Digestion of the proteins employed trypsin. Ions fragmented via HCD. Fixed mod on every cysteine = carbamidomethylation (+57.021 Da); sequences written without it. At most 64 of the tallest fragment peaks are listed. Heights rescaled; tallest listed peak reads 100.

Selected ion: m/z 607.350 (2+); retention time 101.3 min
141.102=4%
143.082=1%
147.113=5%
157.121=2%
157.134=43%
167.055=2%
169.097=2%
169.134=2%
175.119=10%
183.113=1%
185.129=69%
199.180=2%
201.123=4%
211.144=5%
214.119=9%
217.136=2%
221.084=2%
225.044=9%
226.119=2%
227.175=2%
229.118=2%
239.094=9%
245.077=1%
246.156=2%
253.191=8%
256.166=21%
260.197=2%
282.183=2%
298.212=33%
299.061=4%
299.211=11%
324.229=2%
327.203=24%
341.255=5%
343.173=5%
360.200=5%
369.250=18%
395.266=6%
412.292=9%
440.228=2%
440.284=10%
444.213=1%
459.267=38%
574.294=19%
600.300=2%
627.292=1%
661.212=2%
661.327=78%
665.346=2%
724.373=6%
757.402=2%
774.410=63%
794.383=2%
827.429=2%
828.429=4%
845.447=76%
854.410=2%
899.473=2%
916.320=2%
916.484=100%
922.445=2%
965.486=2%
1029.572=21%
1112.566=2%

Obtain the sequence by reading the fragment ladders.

The precursor at m/z 607.350 with charge 2+ has a neutral mass of 1212.685 Da.

y series read C-terminus first; origin at water plus a proton (19.018):
y1 175.119: +156.101 = R
y2 246.156: +71.037 = A
y3 360.200: +114.044 = N
y4 459.267: +99.067 = V
y5 574.294: +115.027 = D
y6 661.327: +87.033 = S
y7 774.410: +113.083 = L/I
y8 845.447: +71.037 = A
y9 916.484: +71.037 = A
y10 1029.572: +113.088 = L/I
From the last y ion to the whole peptide (MH+): 184.12 = a gap that fits A + L/I (order open)

b ions, from the N-terminus, starting at a proton (1.007):
b2 185.129: +184.122 = a gap that fits A + L/I (order open)
b3 298.212: +113.083 = L/I
b4 369.250: +71.038 = A
b5 440.284: +71.034 = A

Sequence with mass gaps: <gap 184.122>LAALSDVNAR. L is written for L/I.

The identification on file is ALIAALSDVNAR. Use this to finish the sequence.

184.122: AL, 184.121 by calculation
The peptide's calculated mass is 1212.683 Da.

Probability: 99%
Peak annotations:
ion	m/z
y1 +R	175.119
y2 +A	246.156
y3 +N	360.200
y4 +V	459.267
y5 +D	574.294
y6 +S	661.327
y7 +L	774.410
y8 +A	845.447
y9 +A	916.484
y10 +I	1029.572
b2 +AL	185.129
b3 +I	298.212
b4 +A	369.250
b5 +A	440.284
y3-NH3	343.173
y8-H2O	827.429
a2	157.134
a4	341.255
a5	412.292
AA internal	143.082
LS-H2O internal	183.113
LI-CO internal	199.180
LS internal	201.123
VN internal	214.119
LI internal	227.175
IAA internal	256.166